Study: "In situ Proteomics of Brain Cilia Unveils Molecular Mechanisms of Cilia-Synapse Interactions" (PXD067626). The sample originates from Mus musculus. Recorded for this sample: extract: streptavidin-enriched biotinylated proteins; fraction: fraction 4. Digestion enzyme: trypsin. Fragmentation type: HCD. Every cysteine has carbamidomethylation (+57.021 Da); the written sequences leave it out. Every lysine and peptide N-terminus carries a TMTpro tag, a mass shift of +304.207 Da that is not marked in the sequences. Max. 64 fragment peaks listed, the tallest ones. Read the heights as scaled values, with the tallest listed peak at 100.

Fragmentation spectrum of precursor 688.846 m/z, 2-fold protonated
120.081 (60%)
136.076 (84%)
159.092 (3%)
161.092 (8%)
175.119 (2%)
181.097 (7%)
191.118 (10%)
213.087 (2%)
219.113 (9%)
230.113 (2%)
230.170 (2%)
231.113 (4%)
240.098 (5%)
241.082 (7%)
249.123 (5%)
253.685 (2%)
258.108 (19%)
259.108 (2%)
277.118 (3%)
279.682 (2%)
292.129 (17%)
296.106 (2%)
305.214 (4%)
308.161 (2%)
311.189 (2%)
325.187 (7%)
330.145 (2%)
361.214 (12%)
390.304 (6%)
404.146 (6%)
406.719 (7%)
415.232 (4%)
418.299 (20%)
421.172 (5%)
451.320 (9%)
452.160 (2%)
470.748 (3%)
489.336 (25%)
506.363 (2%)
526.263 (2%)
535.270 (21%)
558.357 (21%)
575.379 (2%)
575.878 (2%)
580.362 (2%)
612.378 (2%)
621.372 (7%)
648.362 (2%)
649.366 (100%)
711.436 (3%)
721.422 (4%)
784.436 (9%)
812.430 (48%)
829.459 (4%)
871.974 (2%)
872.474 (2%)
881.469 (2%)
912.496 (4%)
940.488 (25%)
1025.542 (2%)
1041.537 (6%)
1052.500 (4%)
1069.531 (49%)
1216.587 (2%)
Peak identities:
y2 +AA	161.092
y3 +F	308.161
b1 +I	418.299
b2 +A	489.336
b3 +C	649.366
b4 +Y	812.430
b5 +Q	940.488
b6 +E	1069.531
b6-NH3	1052.500
a1	390.304
a3	621.372
a4	784.436
a5	912.496
a6	1041.537
int FA-CO	191.118
int FA	219.113
int QE-CO	230.113
int QE-H2O	240.098
int EF-CO	249.123
int QE	258.108
int EF-H2O	259.108
int EF	277.118
int YQ	292.129
int YQE	421.172
int CYQ	452.160
imm(F)	120.081
imm(Y)	136.076
tag ion	305.214
Best candidate: IACYQEFAA
Estimated probability: 0.99
Molecular formula: C56[13C]7H94N12[15N]2O18S
Source protein: Phosphatidylinositol 3,4,5-trisphosphate-dependent Rac exchanger 1 protein (Prex1, Q69ZK0)
Protein positions: 924-932
Neutral mass: 1375.677 Da